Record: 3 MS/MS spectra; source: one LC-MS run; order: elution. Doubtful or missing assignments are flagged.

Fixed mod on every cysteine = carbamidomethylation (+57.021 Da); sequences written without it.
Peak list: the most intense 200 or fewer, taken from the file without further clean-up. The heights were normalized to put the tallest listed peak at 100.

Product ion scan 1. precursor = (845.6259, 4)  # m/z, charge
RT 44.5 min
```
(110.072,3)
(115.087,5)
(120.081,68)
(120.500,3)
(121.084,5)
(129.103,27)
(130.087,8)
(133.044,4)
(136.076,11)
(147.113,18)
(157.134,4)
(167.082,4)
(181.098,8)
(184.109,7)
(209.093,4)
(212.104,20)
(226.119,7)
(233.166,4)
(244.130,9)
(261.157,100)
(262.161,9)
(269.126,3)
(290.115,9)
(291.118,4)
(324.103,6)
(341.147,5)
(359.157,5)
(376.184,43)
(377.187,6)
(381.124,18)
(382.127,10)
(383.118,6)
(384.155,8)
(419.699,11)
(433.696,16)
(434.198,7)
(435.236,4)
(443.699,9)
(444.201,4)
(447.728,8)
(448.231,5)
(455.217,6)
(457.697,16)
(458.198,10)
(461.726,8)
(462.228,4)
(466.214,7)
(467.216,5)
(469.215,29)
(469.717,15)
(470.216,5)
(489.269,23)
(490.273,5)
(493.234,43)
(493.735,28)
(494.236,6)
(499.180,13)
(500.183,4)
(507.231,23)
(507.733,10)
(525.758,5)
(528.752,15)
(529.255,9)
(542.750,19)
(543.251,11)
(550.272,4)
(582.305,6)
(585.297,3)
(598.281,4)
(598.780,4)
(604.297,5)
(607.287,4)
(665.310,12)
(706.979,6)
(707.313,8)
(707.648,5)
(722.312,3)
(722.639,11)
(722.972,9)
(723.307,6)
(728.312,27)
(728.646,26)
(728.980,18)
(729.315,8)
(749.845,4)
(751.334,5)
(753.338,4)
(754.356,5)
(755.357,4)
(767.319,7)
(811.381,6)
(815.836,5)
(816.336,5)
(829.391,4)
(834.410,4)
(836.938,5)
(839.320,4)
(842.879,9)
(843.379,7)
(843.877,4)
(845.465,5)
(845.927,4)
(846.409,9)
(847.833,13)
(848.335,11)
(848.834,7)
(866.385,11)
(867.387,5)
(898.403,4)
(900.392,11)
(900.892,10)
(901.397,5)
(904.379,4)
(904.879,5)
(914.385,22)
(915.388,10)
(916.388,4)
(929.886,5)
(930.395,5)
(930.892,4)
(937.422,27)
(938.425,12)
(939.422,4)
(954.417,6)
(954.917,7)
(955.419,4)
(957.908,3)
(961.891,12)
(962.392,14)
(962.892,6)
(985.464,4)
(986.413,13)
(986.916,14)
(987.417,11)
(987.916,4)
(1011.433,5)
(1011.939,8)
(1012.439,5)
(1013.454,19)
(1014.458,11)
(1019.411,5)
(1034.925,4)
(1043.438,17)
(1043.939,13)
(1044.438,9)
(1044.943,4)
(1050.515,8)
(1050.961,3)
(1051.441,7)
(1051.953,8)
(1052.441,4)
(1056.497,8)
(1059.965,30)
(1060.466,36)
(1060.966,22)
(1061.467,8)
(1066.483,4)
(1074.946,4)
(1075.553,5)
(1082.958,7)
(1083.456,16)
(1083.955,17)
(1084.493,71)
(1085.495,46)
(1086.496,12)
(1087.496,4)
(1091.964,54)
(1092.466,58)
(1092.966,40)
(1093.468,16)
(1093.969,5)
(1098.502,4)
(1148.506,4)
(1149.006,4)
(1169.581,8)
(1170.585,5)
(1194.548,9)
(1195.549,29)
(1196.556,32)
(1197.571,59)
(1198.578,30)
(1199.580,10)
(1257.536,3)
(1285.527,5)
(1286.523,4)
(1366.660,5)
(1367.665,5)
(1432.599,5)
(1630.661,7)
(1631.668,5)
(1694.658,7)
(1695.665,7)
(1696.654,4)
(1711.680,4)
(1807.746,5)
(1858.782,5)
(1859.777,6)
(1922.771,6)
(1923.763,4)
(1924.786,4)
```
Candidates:
#1 FPSLHGDCVALPNGDDGECRGNLFM[Oxidation]DIN[Deamidated]NK (95%)
Calculated monoisotopic mass: 3378.4704 Da
Source protein: Kininogen-1 (Kng1, O08677)
Protein positions: 210-239
Species: Mus musculus
Fragment ions:
110.072 → H immonium
120.081 → F immonium
121.084 → F immonium isotope
129.103 → y1-H2O
130.087 → y1-NH3
133.044 → C(cam) immonium
147.113 → y1
184.109 → internal-PN-CO
212.104 → internal-PN
244.130 → y2-NH3
261.157 → y2
262.161 → y2 isotope
269.126 → internal-PNG
359.157 → y3-NH3
376.184 → y3
377.187 → y3 isotope
384.155 → internal-PNGD
435.236 → internal-PSLH
457.697 → b8++
458.198 → b8++ isotope
489.269 → y4
490.273 → y4 isotope
499.180 → internal-PNGDD
500.183 → internal-PNGDD isotope
507.231 → b9++
507.733 → b9++ isotope
542.750 → b10++
543.251 → b10++ isotope
582.305 → b5
604.297 → y5
607.287 → internal-PSLHGD
728.312 → y19+++
728.646 → y19+++ isotope
728.980 → y19+++ 2nd isotope
729.315 → y19+++ 3rd isotope
749.845 → y12++
751.334 → y6
754.356 → b7
755.357 → b7 isotope
842.879 → y14++
843.379 → y14++ isotope
843.877 → y14++ 2nd isotope
898.403 → y7
900.392 → y15++
900.892 → y15++ isotope
901.397 → y15++ 2nd isotope
914.385 → b8
915.388 → b8 isotope
916.388 → b8 2nd isotope
954.417 → y17-CH4SO++
954.917 → y17-CH4SO++ isotope
955.419 → y17-CH4SO++ 2nd isotope
957.908 → y16++
985.464 → a9
986.413 → y17++
986.916 → y17++ isotope
987.417 → y17++ 2nd isotope
987.916 → y17++ 3rd isotope
1011.433 → y18-CH4SO++
1011.939 → y18-CH4SO++ isotope
1012.439 → y18-CH4SO++ 2nd isotope
1013.454 → b9
1014.458 → b9 isotope
1034.925 → y18-NH3++
1043.438 → y18++
1043.939 → y18++ isotope
1044.438 → y18++ 2nd isotope
1044.943 → y18++ 3rd isotope
1056.497 → a10
1059.965 → y19-CH4SO++
1060.466 → y19-CH4SO++ isotope
1060.966 → y19-CH4SO++ 2nd isotope
1061.467 → y19-CH4SO++ 3rd isotope
1066.483 → b10-H2O
1082.958 → y19-H2O++
1083.456 → y19-NH3++
1083.955 → y19-NH3++ isotope
1084.493 → b10
1085.495 → b10 isotope
1086.496 → b10 2nd isotope
1087.496 → b10 3rd isotope
1091.964 → y19++
1092.466 → y19++ isotope
1092.966 → y19++ 2nd isotope
1093.468 → y19++ 3rd isotope
1148.506 → y20++
1149.006 → y20++ isotope
1169.581 → a11
1170.585 → a11 isotope
1197.571 → b11
1198.578 → b11 isotope
1199.580 → b11 2nd isotope

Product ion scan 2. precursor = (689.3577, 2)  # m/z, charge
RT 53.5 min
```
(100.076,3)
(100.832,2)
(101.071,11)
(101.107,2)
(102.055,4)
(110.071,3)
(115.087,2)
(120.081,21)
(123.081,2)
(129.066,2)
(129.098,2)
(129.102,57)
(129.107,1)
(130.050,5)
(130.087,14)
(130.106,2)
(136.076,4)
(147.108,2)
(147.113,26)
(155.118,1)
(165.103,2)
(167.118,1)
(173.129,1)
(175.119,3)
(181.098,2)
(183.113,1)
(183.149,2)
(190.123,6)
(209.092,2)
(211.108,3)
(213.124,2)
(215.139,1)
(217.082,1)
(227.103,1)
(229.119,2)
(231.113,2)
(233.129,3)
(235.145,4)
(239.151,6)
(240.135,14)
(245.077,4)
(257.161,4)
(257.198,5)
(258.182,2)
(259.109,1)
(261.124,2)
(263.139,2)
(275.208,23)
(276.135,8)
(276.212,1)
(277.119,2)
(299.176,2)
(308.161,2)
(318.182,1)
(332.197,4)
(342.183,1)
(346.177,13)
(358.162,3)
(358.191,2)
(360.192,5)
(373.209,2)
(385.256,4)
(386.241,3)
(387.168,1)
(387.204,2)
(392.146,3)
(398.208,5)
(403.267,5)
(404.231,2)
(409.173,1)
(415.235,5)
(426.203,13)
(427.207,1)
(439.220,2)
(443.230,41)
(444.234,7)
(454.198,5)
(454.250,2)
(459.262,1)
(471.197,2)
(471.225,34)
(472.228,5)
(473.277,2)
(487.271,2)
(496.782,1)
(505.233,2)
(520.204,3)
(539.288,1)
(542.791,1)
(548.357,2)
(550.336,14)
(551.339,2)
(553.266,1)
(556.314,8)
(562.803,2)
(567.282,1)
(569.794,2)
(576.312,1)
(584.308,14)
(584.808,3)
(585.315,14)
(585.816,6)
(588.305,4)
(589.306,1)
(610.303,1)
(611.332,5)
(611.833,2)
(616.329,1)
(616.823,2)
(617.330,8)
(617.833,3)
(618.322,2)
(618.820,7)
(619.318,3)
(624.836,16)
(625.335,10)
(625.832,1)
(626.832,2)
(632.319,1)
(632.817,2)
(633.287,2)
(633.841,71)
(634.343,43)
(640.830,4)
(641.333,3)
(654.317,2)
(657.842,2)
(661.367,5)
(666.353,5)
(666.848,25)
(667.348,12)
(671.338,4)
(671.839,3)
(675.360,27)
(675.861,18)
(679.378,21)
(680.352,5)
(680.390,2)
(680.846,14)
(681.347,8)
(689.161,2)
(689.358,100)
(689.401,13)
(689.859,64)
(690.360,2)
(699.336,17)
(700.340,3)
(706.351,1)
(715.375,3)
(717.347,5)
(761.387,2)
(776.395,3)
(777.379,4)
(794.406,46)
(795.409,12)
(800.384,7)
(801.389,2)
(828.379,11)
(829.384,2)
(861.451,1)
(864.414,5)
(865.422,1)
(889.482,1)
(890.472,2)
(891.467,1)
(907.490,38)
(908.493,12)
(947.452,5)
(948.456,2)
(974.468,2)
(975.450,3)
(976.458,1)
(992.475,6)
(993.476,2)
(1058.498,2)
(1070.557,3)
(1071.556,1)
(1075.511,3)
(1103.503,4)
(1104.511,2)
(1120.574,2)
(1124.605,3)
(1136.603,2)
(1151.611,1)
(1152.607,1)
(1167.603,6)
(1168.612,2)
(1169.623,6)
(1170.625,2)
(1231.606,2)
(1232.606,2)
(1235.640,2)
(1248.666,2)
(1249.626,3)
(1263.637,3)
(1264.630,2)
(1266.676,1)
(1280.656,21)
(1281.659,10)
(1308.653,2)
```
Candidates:
#1 VQ[Ammonia-loss]PYLDEFQKK (75%)
Fragment ions:
101.071 → Q immonium
101.107 → K immonium
102.055 → E immonium
120.081 → F immonium
129.102 → y1-H2O
130.087 → y1-NH3
136.076 → Y immonium
147.113 → y1
183.113 → a2
211.108 → b2
257.198 → y2-H2O
258.182 → y2-NH3
275.208 → y2
276.212 → y2 isotope
308.161 → b3
358.162 → internal-LDE
385.256 → y3-H2O
386.241 → y3-NH3
392.146 → internal-DEF
403.267 → y3
404.231 → internal-FQK
443.230 → a4
444.234 → a4 isotope
454.198 → b4-NH3
454.250 → y7++
471.225 → b4
472.228 → b4 isotope
505.233 → internal-LDEF
520.204 → internal-DEFQ
550.336 → y4
551.339 → y4 isotope
556.314 → a5
567.282 → b5-NH3
584.308 → b5
661.367 → y5-H2O
671.338 → a6
679.378 → y5
680.352 → parent-H2O++
680.846 → parent-NH3++
681.347 → parent-NH3++ isotope
689.358 → parent++
689.859 → parent++ isotope
690.360 → parent++ 2nd isotope
699.336 → b6
700.340 → b6 isotope
776.395 → y6-H2O
777.379 → y6-NH3
794.406 → y6
795.409 → y6 isotope
800.384 → a7
801.389 → a7 isotope
828.379 → b7
829.384 → b7 isotope
889.482 → y7-H2O
907.490 → y7
908.493 → y7 isotope
947.452 → a8
948.456 → a8 isotope
975.450 → b8
976.458 → b8 isotope
1070.557 → y8
1071.556 → y8 isotope
1075.511 → a9
1103.503 → b9
1104.511 → b9 isotope
1167.603 → y9
1168.612 → y9 isotope
1231.606 → b10
1232.606 → b10 isotope

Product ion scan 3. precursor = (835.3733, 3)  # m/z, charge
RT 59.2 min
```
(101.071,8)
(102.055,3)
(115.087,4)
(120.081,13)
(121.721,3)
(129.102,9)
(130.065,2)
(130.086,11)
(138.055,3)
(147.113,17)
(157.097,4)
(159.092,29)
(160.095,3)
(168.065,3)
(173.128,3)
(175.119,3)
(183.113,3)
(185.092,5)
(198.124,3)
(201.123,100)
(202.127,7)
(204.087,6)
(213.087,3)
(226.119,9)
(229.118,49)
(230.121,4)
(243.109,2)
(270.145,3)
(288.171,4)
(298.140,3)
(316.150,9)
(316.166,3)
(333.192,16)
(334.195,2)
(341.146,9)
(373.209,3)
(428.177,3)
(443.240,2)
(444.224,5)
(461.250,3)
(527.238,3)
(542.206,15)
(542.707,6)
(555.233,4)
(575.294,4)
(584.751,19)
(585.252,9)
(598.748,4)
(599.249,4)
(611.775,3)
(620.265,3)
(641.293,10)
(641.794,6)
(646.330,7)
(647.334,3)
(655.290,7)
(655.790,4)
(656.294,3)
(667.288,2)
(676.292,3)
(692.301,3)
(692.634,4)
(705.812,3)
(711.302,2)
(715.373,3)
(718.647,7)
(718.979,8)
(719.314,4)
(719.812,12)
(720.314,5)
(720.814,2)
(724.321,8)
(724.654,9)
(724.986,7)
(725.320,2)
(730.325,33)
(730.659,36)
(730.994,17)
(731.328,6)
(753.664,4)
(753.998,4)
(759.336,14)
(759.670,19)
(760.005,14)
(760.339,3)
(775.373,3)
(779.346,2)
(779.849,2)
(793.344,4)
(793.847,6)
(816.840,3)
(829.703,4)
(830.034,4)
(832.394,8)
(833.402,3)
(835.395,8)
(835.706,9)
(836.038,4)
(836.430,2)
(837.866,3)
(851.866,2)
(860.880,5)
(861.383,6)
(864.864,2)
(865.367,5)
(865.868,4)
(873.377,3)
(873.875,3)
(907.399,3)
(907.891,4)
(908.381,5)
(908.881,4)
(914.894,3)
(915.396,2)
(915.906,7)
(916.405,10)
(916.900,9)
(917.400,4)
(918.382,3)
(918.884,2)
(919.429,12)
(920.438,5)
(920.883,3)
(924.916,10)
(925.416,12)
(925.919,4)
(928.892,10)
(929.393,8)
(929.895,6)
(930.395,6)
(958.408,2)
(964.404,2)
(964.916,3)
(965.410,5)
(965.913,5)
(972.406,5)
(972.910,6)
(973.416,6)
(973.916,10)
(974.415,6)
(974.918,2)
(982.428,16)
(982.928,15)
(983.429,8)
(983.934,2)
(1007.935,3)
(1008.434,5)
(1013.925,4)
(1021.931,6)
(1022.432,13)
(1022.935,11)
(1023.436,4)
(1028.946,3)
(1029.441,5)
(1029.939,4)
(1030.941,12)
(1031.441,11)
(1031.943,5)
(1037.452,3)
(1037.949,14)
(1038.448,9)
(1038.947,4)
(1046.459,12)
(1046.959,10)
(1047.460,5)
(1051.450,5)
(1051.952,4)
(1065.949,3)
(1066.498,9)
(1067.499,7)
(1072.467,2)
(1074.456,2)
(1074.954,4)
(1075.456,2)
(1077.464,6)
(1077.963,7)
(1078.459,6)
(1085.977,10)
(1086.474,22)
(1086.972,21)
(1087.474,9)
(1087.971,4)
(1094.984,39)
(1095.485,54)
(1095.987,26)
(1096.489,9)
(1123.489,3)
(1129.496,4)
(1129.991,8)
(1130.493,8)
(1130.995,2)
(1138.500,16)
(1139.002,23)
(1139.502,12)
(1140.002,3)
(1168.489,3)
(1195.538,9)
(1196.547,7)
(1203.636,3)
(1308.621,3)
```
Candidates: not identified

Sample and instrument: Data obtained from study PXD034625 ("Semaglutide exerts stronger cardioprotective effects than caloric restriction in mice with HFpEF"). Sample organism: Mus musculus. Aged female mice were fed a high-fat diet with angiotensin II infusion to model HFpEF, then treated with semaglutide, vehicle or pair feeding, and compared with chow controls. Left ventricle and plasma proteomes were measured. The sample: material: blood plasma. The protease used was trypsin. Tandem mass spectra were obtained by HCD.